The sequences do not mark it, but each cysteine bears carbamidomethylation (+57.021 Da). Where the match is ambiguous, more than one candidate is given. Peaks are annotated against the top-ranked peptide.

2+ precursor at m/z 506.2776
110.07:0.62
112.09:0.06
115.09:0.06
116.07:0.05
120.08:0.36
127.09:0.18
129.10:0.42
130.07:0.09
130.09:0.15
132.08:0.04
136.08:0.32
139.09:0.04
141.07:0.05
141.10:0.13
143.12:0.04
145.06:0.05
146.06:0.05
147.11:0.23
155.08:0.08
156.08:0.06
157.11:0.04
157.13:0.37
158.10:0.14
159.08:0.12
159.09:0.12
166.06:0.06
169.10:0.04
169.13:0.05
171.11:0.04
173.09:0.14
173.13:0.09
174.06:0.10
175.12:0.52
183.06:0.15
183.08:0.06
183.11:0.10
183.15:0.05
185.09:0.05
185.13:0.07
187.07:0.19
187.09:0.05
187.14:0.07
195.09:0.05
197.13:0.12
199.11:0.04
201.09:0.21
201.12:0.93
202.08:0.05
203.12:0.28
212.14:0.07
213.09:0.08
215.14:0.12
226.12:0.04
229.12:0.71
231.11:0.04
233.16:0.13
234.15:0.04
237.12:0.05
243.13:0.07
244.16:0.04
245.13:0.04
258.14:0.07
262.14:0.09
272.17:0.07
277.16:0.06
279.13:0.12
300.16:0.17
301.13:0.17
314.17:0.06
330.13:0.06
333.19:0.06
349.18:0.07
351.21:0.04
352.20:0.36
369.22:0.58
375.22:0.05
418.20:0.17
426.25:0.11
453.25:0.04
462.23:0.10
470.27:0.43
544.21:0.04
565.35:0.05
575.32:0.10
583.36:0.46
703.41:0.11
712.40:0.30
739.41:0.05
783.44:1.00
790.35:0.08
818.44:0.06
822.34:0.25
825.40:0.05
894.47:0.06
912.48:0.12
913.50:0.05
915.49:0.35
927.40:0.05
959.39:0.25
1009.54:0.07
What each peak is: 112.09 (imm R-NH3), 157.11 (y1-H2O), 175.12 (y1), 201.12 (a2), 229.12 (b2), 272.17 (y2), 300.16 (b3), 314.17 (int(AEL)), 330.13 (int(EAE)), 351.21 (y3-H2O), 352.20 (y3-NH3), 369.22 (y3), 470.27 (y4), 565.35 (y5-H2O), 583.36 (y5), 712.40 (y6), 783.44 (y7), 894.47 (y8-H2O), 912.48 (y8)
Candidates:
1. VEAELTPPR (prob. 0.99)
PTMs: none
Chemical formula: C44H74N12O15
Theoretical neutral mass: 1010.5397 Da
Precursor mass error: +1.0 ppm
Matched intensity: 40%
Bonds covered: 8 of 8
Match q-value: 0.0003
Observed mass: 1010.541 Da
Residues whose order the peaks leave open: none

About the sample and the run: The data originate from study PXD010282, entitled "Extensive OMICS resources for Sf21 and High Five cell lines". The study's record names Spodoptera frugiperda and Trichoplusia ni. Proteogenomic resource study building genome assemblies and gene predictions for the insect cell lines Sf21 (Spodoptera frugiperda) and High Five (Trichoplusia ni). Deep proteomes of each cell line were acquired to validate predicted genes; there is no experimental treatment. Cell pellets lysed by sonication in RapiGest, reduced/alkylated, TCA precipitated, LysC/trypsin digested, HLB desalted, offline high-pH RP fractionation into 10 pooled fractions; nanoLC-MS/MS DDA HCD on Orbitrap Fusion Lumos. Protein digestion was performed with trypsin. The software merged each recognised isotope cluster into one peak at charge 1.